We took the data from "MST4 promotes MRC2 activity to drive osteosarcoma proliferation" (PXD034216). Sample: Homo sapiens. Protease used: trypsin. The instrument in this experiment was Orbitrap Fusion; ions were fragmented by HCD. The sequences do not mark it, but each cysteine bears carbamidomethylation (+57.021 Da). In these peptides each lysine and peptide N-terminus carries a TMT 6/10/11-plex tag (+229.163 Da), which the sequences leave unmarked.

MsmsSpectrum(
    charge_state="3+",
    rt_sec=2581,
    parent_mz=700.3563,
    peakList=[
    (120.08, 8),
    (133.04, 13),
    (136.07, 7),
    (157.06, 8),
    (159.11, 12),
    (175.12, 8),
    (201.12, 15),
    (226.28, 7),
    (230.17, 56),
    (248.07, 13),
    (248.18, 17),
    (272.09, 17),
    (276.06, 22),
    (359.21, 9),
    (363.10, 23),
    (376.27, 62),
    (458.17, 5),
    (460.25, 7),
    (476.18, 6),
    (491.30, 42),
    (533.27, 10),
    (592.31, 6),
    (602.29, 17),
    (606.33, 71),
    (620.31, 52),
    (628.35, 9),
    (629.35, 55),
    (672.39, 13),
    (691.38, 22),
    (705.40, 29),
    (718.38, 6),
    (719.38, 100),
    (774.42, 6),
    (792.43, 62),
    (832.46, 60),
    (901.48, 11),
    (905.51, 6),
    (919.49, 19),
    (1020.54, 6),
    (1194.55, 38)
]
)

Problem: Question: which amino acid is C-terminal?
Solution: Lysine, i.e. K.

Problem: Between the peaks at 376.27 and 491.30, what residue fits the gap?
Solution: It works out to 115.03, which fits aspartate (D) (residue mass 115.03).

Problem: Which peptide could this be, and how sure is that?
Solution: ESSSVLSCDISVDDK
Confidence: almost certain, 99%

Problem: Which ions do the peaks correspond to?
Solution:
- 133.04: immonium C(cam)
- 201.12: internal-LS
- 230.17: tag ion
- 248.07: internal-SC
- 276.06: internal-CD
- 359.21: b1
- 363.10: internal-SCD
- 376.27: y1
- 476.18: internal-LSCD
- 491.30: y2
- 533.27: b3
- 592.31: a4
- 602.29: b4-H2O
- 606.33: y3
- 620.31: b4
- 691.38: a5
- 705.40: y4
- 719.38: b5
- 774.42: y5-H2O
- 792.43: y5
- 832.46: b6
- 901.48: b7-H2O
- 905.51: y6
- 919.49: b7
- 1020.54: y7
- 1194.55: b9